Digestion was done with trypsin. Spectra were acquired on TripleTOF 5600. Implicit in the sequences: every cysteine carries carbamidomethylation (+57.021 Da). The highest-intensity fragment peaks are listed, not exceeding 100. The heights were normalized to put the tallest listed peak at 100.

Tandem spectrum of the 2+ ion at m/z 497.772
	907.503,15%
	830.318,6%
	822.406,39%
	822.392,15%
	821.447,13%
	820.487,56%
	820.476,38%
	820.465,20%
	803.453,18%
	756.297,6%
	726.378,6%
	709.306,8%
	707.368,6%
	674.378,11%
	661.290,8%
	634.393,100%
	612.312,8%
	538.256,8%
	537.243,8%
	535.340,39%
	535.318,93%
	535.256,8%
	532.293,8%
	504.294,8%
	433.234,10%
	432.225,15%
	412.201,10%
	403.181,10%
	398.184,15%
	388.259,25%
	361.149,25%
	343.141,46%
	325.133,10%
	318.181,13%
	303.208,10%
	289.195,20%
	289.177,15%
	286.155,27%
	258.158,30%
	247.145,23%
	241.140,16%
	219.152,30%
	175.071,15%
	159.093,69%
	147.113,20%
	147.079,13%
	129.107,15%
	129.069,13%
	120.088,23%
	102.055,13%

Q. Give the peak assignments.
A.
y1 147.113
y4 388.259
y5 535.318
y6 634.393
y7 820.476
y8 907.503
b2 175.071
b3 361.149
y7-NH3 803.453
b3-H2O 343.141
a2 147.079
internal VF 247.145
internal WV-CO 258.158
internal WV 286.155
internal FVA 318.181
internal WVFV 532.293
imm W 159.093

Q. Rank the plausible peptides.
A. SSWVFVAAK
Match probability: 99%

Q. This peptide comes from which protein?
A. Protein FAM3B (Fam3b, Q9D309), residues 186 to 194.